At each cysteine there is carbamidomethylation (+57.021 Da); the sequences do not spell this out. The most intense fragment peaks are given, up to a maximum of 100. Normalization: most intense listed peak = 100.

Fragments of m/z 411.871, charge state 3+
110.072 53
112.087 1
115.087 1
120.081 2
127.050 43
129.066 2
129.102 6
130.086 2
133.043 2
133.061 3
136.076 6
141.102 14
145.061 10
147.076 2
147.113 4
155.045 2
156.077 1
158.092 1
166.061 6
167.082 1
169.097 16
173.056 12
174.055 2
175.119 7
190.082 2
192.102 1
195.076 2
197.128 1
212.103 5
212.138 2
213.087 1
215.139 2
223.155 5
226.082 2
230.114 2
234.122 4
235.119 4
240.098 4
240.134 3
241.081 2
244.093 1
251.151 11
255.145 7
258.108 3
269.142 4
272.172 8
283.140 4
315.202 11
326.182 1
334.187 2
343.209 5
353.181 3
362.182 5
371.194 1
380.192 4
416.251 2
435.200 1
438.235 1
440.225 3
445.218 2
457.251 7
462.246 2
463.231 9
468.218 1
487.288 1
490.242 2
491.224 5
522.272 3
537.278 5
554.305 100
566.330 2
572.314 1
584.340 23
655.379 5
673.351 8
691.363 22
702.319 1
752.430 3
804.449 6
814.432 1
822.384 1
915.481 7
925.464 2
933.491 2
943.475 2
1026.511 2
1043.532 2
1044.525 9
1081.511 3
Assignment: GDQELHPNAPR
Confidence: confident
Alternatives: nothing close
Elemental formula: C51H80N18O18
Calculated monoisotopic mass: 1232.5898 Da
Explained intensity: 65%
Cleavages seen: 9 of 10
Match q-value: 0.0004
Source protein: Sulfotransferase 1 family member D1-like (LOC118264307, A0A9R0CXJ8)
Location: 114-124
Species: Spodoptera frugiperda
Observed mass: 1232.591 Da
Order taken from the database: G1-D2
Interpreted peaks:
- y1 +R, 175.119
- y2 +P, 272.172
- y3 +A, 343.209
- y4 +N, 457.251
- y5 +P, 554.305
- y6 +H, 691.363
- y7 +L, 804.449
- y8 +E, 933.491
- b2 +GD, 173.056
- y1-NH3, 158.092
- y2-NH3, 255.145
- y3-NH3, 326.182
- y4-NH3, 440.225
- y5-NH3, 537.278
- y5-NH3^2, 269.142
- y8-H2O, 915.481
- y9-H2O, 1043.532
- y9-NH3, 1044.525
- y9-H2O^2, 522.272
- b2-H2O, 155.045
- a2, 145.061
- AP-CO internal, 141.102
- AP internal, 169.097
- PN internal, 212.103
- LH-CO internal, 223.155
- QE-CO internal, 230.114
- HP internal, 235.119
- QE-H2O internal, 240.098
- DQ internal, 244.093
- LH internal, 251.151
- QE internal, 258.108
- PNA internal, 283.140
- QEL-H2O internal, 353.181
- ELH-H2O internal, 362.182
- QEL internal, 371.194
- ELH internal, 380.192
- LHPN internal, 462.246
- H immonium, 110.072
- R-NH3 immonium, 112.087

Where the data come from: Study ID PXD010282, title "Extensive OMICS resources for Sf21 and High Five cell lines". Species listed for the study: Spodoptera frugiperda and Trichoplusia ni. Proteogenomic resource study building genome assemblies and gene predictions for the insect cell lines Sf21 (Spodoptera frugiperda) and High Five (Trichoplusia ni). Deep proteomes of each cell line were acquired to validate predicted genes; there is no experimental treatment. The sample: strain: Sf21; material: cells; extract: tryptic peptides, high pH reversed-phase prefractionated; method: MaxQuant Andromeda peak list, HCD FTMS. The proteins underwent trypsin digestion. Fragments with a clear isotope pattern were recalculated as singly charged ions.